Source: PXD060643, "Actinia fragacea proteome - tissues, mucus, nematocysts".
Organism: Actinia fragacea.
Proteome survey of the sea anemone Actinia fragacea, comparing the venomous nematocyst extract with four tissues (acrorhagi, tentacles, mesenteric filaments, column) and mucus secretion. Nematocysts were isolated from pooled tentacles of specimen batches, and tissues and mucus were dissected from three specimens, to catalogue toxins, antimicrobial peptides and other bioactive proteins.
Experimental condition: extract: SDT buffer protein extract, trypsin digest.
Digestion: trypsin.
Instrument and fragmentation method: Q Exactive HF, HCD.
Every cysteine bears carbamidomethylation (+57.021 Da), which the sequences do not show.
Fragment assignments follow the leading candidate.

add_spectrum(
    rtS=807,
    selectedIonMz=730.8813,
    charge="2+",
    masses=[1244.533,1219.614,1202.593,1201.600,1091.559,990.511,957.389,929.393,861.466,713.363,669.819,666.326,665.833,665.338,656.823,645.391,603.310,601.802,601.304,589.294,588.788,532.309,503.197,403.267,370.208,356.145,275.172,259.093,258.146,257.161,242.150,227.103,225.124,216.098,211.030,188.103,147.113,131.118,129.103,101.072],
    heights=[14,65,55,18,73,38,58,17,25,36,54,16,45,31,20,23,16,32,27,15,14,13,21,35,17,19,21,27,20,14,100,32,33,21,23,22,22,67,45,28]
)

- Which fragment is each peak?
  m/z 101.07: immonium Q
m/z 129.10: y1-H2O
m/z 147.11: y1
m/z 225.12: b2-NH3
m/z 242.15: b2
m/z 257.16: y2-H2O
m/z 258.15: y2-NH3
m/z 275.17: y2
m/z 370.21: b3
m/z 403.27: y3
m/z 532.31: y4
m/z 601.30: y10-H2O²⁺
m/z 601.80: y10-NH3²⁺
m/z 645.39: y5
m/z 665.34: y11-H2O²⁺
m/z 665.83: y11-NH3²⁺
m/z 861.47: y7
m/z 990.51: y8
m/z 1091.56: y9
m/z 1201.60: y10-H2O
m/z 1202.59: y10-NH3
m/z 1219.61: y10

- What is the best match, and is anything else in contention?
  LQQTESELEKQK 90%

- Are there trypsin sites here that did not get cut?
  1, namely after K10.

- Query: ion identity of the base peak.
  m/z 242.150: b2, the first 2 residues (LQ), charge 1+.